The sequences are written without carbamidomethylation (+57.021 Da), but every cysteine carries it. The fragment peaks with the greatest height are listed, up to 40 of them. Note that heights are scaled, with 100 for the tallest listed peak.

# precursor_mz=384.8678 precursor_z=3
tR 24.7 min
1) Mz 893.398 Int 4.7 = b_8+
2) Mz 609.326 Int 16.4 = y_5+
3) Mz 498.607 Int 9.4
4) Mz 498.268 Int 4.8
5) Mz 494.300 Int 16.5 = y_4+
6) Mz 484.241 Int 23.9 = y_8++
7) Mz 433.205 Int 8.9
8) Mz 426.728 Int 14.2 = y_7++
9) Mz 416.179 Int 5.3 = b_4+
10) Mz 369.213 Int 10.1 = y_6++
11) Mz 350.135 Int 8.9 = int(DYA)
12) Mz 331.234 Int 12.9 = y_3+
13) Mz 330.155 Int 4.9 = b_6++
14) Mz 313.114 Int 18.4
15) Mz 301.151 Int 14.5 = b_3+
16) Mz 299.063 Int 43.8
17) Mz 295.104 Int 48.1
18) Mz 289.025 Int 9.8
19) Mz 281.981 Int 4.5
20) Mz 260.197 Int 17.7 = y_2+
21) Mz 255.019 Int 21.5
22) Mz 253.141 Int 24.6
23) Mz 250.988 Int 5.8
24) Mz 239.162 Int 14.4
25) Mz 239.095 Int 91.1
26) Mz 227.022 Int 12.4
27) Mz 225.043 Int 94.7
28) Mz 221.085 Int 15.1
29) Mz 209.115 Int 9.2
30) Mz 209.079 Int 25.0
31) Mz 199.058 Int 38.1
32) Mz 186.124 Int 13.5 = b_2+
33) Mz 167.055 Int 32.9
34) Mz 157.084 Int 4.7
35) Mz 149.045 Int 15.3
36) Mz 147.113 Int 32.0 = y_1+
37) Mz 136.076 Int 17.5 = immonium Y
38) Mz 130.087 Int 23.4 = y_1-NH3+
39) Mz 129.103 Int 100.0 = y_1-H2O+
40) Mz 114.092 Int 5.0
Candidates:
* GKDDKDYALK [99%]
Elemental formula: C50H81N13O18
Theoretical neutral mass: 1151.5823 Da
Mass error: -0.6 ppm
Cleavages seen: 8 of 9

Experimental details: The analysed material came from Homo sapiens. Fragmented using HCD.